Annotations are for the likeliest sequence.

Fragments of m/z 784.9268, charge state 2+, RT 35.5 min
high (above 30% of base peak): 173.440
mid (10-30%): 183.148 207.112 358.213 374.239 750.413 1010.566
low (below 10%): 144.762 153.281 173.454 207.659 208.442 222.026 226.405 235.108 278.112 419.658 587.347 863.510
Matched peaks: 207.11 [a2]; 750.41 [y8]; 1010.57 [y10]; 358.21 [internal PLF]; 374.24 [y4]; 235.11 [b2]; 587.35 [y7]; 863.51 [y9]; 278.11 [internal YGG]
Proposed sequence: AYNPLFLYGGVGLGK (good, 90%)
Modified residues: none | Calculated monoisotopic mass: 1567.8399 Da | Precursor mass error: -0.5 ppm | Bonds covered: 6 of 14 | From protein: Chromosomal replication initiator protein DnaA (dnaA, Q18C85) | Position in protein: 135-149

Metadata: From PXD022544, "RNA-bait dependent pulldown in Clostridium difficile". Origin (species): Clostridioides difficile 630. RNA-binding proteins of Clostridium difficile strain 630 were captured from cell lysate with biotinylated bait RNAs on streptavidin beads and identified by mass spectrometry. The protease used was trypsin. Which instrument and fragmentation? Orbitrap Fusion and HCD.